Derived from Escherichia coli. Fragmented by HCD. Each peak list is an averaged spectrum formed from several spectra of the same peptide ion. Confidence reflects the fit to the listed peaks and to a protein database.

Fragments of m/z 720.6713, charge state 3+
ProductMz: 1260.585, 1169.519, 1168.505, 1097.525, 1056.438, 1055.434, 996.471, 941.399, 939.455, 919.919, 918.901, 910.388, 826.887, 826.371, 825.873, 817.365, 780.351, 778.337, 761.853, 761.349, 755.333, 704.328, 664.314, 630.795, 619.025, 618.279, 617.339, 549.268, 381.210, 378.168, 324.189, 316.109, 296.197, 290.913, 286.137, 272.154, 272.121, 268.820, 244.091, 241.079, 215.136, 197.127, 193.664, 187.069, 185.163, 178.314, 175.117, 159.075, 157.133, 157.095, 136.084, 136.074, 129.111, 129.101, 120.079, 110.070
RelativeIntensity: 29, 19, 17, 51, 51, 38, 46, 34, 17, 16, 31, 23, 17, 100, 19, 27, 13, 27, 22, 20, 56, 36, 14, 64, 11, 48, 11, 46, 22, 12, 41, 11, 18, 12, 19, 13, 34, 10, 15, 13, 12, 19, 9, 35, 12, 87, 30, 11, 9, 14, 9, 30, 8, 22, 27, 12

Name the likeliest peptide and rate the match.
E(-18.01)LVGEENFYTGIAHGEQER 0.99

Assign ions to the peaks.
110.070 -> H immonium; 120.079 -> F immonium; 129.101 -> int(VG-CO); 129.111 -> R immonium; 136.074 -> Y immonium; 157.095 -> int(VG); 159.075 -> int(TG); 175.117 -> y1; 187.069 -> int(GE); 197.127 -> a2; 244.091 -> int(EN); 272.154 -> int(TGI); 286.137 -> int(VGE); 296.197 -> a3; 316.109 -> int(GEE); 324.189 -> b3; 378.168 -> y6++; 381.210 -> b4; 549.268 -> y10++; 618.279 -> y5; 630.795 -> y11++; 704.328 -> y12++; 755.333 -> y6; 761.349 -> y13++; 761.853 -> y13++ iso1; 817.365 -> y14-NH3++; 825.873 -> y14++; 826.371 -> y7; 910.388 -> y16-NH3++; 918.901 -> y16++; 919.919 -> b17-H2O++; 939.455 -> y8; 996.471 -> y9; 1097.525 -> y10; 1260.585 -> y11

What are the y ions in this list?
y1, y5, y6, y7, y8, y9, y10, y11, y12, y13, y14 and y16.

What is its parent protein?
NADH-quinone oxidoreductase subunit G (nuoG, P33602), residues 330 to 348.

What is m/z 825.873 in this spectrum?
The signal at m/z 825.873 is annotated y14++: the last 14 residues (ENFYTGIAHGEQER), charge 2+.

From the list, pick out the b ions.
b3 and b4.